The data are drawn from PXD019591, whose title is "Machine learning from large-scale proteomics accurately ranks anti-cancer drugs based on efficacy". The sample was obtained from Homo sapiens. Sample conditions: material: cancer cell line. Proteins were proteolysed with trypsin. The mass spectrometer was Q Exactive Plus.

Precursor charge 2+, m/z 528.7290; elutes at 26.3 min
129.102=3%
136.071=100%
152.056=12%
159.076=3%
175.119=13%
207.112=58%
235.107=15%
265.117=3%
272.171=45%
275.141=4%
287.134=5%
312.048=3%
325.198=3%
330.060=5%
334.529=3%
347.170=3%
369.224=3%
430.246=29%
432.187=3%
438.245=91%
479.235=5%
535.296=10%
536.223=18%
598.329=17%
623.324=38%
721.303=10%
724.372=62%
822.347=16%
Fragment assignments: TG internal at 159.08, y1 at 175.12, a2 at 207.11, b2 at 235.11, YT internal at 265.12, y2 at 272.17, TGQ internal at 287.13, y4-H3PO4 at 438.25, y4 at 536.22, y6-H3PO4 at 623.32, y6 at 721.30, y7-H3PO4 at 724.37, y7 at 822.35
Proposed peptide: AYTGQPS[Phospho]PR, 99%
Chemical formula: C42H66N13O17P
Monoisotopic mass: 1055.4437 Da
Precursor mass error: -0.3 ppm
Share of listed intensity explained: 65%
Protein match: Mitotic interactor and substrate of PLK1 (MISP, Q8IVT2)
Specificity: one end was not made by the enzyme
Order taken from the database: A1-Y2, G4-Q5, P6-S7